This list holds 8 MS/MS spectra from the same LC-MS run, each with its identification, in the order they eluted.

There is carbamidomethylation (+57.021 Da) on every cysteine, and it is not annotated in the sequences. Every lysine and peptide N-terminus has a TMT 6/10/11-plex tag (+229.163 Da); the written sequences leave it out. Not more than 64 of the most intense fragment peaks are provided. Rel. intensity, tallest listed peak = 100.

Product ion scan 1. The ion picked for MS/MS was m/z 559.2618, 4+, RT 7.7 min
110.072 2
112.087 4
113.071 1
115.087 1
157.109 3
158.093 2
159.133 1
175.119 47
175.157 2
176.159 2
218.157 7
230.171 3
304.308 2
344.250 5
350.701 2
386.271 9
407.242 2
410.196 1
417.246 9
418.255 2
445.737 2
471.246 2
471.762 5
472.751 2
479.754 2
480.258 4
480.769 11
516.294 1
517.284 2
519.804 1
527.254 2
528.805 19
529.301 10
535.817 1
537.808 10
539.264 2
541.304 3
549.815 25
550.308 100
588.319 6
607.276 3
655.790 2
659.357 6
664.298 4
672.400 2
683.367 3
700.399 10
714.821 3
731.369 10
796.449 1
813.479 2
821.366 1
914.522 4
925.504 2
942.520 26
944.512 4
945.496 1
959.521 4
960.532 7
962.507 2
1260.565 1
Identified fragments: 110.072: imm. H; 112.087: imm. R-NH3; 157.109: y1-H2O; 158.093: y1-NH3; 175.119: y1; 230.171: tag ion; 517.284: b3; 588.319: b4; 607.276: y10^2; 655.790: y11-NH3^2; 659.357: b5; 664.298: y11^2; 714.821: y12^2
Candidate: EASAAM(+15.99)TNSSDRPCQAHR
Estimated probability: 0.90
Other contenders: none
Mods: oxidation on M6; Formula: C84[13C]4H145N30[15N]O33S2; Error: +0.6 ppm; Source protein: Spermatogenesis associated, serine-rich 2 (Spats2, A0A8I6ANK6); Residues the ladder does not order: E1-S3, S9-H17

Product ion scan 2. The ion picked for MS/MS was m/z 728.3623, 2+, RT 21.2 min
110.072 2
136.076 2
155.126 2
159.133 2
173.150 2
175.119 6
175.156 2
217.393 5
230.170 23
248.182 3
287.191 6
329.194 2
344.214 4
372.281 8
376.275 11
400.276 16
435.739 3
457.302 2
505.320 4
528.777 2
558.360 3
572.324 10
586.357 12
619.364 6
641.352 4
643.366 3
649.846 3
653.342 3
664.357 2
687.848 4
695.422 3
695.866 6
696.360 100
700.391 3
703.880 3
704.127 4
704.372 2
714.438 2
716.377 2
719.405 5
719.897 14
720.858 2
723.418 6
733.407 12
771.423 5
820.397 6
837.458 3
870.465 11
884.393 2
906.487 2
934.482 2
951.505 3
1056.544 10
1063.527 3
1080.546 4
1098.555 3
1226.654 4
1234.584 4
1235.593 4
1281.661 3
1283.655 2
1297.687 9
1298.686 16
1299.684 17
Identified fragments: 136.076: imm. Y; 175.119: y1; 230.170: tag ion; 329.194: y3-CH4SO; 344.214: b1; 457.302: b2; 572.324: b3; 643.366: b4; 696.360: prec-CH4SO^2; 771.423: b5; 820.397: y7-CH4SO; 884.393: y7; 906.487: a6; 934.482: b6; 1063.527: b7
Candidate: NLDAQYEM(+15.99)AR
Estimated probability: 0.90
Other contenders: none
Mods: oxidation on M8; Formula: C58[13C]4H99N16[15N]O21S; Error: +5.1 ppm; Residues the ladder does not order: M8-A9

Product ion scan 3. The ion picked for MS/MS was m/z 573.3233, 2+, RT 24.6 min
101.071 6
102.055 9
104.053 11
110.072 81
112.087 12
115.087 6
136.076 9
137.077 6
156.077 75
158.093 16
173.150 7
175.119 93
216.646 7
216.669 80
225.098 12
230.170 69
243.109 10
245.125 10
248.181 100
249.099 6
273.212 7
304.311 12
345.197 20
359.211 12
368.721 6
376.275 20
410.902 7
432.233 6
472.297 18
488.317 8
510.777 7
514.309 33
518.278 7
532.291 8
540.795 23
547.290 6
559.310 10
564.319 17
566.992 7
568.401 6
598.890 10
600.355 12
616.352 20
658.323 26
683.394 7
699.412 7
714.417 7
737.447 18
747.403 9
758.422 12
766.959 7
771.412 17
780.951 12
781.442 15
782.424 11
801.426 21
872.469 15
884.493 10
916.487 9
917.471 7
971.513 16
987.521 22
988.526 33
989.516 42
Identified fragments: 102.055: imm. E; 112.087: imm. R-NH3; 158.093: y1-NH3; 175.119: y1; 230.170: tag ion; 245.125: y2-NH3; 345.197: b1; 432.233: b2; 488.317: y4; 564.319: prec-H2O^2; 658.323: b4; 714.417: y6; 771.412: b5; 884.493: b6; 971.513: b7
Candidate: DSPEILSR
Estimated probability: 0.98
Other contenders: none
Mods: only the fixed ones; Formula: C46[13C]4H85N12[15N]O17; Error: +2.6 ppm; Residues the ladder does not order: P3-E4

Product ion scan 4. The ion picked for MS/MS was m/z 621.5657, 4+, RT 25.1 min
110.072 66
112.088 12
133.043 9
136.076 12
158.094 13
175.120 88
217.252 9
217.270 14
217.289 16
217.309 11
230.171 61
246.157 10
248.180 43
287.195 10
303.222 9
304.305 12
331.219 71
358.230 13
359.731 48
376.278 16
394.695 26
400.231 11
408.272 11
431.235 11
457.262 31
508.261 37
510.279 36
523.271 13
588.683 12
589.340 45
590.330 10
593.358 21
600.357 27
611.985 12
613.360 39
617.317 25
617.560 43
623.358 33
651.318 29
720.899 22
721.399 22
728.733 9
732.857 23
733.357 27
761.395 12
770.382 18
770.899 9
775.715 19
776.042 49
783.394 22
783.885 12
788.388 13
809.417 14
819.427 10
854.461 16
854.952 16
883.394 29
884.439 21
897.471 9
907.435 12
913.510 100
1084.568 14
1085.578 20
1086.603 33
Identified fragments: 110.072: imm. H; 112.088: imm. R-NH3; 136.076: imm. Y; 158.094: y1-NH3; 175.120: y1; 230.171: tag ion; 359.731: y3^2; 394.695: b4^2; 510.279: y6^2; 617.317: prec-NH3^4; 651.318: b3; 732.857: b9^2; 733.357: b9^2 iso1; 770.382: b14^3; 783.394: y10-NH3^2; 788.388: b4; 883.394: b12^2
Candidate: YEEHLYERDEGDKWR
Estimated probability: 0.90
Other contenders: none
Mods: only the fixed ones; Formula: C105[13C]8H165N27[15N]2O34; Error: +2.2 ppm; Source protein: Glutathione S-transferase class-mu 26 kDa isozyme (P08515); Residues the ladder does not order: Y1-E3, L5-D9, E10-D12, K13-W14

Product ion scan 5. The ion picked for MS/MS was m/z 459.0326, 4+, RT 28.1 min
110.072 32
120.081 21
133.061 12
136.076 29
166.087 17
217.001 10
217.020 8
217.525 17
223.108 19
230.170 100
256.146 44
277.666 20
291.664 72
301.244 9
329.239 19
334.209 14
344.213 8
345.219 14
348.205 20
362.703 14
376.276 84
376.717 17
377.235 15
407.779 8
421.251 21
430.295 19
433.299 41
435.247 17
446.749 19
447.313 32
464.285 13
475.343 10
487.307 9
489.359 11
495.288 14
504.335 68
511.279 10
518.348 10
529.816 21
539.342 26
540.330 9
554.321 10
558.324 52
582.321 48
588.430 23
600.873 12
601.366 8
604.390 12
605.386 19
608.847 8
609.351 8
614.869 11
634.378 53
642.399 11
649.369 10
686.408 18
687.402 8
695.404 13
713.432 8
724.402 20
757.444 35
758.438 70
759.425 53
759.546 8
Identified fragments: 230.170: tag ion; 344.213: b1; 376.276: y1; 407.779: b3^2; 447.313: y2; 518.348: y3; 529.816: b5^2; 558.324: b6^2; 605.386: y4; 614.869: b7^2
Candidate: NLKEDGISAAK
Estimated probability: 0.99
Other contenders: none
Mods: only the fixed ones; Formula: C72[13C]12H144N17[15N]3O24; Error: +2.0 ppm; Source protein: Guanine nucleotide-binding protein G(o) subunit alpha (Gnao1, P59215); Residues the ladder does not order: L2-K3, E4-D5

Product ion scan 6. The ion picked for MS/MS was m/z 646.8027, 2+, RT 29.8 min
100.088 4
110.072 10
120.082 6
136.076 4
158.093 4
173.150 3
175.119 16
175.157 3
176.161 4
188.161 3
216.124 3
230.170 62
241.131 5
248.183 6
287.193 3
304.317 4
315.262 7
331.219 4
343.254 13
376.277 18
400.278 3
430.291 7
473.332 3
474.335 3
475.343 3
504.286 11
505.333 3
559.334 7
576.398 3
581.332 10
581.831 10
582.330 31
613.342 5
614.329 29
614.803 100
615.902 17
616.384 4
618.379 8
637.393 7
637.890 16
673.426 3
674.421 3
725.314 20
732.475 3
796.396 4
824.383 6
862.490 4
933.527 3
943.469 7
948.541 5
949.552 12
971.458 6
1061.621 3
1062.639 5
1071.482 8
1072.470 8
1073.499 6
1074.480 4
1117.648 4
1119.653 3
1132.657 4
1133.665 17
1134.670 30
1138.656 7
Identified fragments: 120.082: imm. F; 136.076: imm. Y; 158.093: y1-NH3; 175.119: y1; 230.170: tag ion; 287.193: b1; 614.803: prec-CH4SO^2; 725.314: b4; 824.383: b5; 971.458: b6
Candidate: GYCDVFM(+15.99)R
Estimated probability: 0.90
Other contenders: none
Mods: oxidation on M7; Formula: C53[13C]4H86N13[15N]O16S2; Error: +1.3 ppm; Source protein: Disintegrin and metalloproteinase domain-containing protein 10 (Adam10, Q10743); Residues the ladder does not order: Y2-D4

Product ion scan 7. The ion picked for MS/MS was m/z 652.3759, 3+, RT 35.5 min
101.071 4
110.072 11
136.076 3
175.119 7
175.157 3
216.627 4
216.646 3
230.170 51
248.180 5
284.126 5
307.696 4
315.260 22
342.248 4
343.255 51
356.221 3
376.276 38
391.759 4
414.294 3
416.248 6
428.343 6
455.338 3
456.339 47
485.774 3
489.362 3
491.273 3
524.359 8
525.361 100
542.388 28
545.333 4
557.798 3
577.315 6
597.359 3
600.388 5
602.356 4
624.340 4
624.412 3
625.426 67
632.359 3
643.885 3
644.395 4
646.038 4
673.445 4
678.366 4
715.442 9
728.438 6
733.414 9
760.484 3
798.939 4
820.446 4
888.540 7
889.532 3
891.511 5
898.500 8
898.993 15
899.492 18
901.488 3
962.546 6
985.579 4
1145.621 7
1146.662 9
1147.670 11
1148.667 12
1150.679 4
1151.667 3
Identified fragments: 101.071: imm. Q; 175.119: y1; 230.170: tag ion; 307.696: b3^2; 356.221: b4^2; 485.774: b6^2; 557.798: b8^2; 597.359: b3-NH3; 600.388: y5; 678.366: b10^2; 728.438: y6; 985.579: y9; 1145.621: y10
Candidate: RVEPVCSGLQAQILR
Estimated probability: 0.90
Other contenders: none
Mods: only the fixed ones; Formula: C81[13C]4H148N25[15N]O24S; Error: +3.8 ppm; Residues the ladder does not order: R1-E3, S7-G8, A11-L14

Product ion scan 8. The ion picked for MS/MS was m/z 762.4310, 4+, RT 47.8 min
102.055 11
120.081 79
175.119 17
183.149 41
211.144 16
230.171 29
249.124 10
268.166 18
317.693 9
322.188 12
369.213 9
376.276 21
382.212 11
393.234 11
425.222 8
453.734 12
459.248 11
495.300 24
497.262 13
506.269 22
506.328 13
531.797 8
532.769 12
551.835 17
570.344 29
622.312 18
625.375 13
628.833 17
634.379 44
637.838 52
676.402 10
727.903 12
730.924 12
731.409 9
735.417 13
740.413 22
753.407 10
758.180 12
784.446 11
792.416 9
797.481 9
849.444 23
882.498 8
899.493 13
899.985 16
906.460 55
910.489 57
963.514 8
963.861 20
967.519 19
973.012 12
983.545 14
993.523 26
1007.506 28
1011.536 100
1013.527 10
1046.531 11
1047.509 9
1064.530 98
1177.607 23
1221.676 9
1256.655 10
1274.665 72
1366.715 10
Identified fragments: 102.055: imm. E; 120.081: imm. F; 230.171: tag ion; 376.276: y1; 495.300: b4^2; 551.835: b5^2; 570.344: y5^2; 625.375: b6^2; 727.903: y8^2; 731.409: b8-H2O^2; 740.413: b8^2; 758.180: prec-NH3^4; 784.446: y9^2; 899.493: y11^2; 973.012: y12^2; 1366.715: y7-NH3
Candidate: KCLELFTELAEDKENYK
Estimated probability: 0.90
Other contenders: none
Mods: only the fixed ones; Formula: C126[13C]16H228N26[15N]4O40S; Error: +2.7 ppm; Residues the ladder does not order: K1-E4, T7-E8, A10-D12, K13-Y16
Probably co-isolated: YLQEFTPLGTGGGLYHFR (3+), giving 175.119: y1; 322.188: y2; 459.248: y3; 622.312: y4; 634.379: b3; 792.416: y6; 849.444: y7; 906.460: y8; 910.489: b5; 1007.506: y9; 1011.536: b6; 1064.530: y10; 1177.607: y11; 1221.676: b8; 1274.665: y12

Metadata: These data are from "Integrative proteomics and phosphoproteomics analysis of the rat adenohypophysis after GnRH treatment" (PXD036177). Sample: Rattus norvegicus. Conditions of this sample: material: adenohypophysis; multiplexed conditions: negative control and GnRH (gonadorelin) treated. Protease: trypsin. Note that the data were acquired on Q Exactive HF with HCD fragmentation.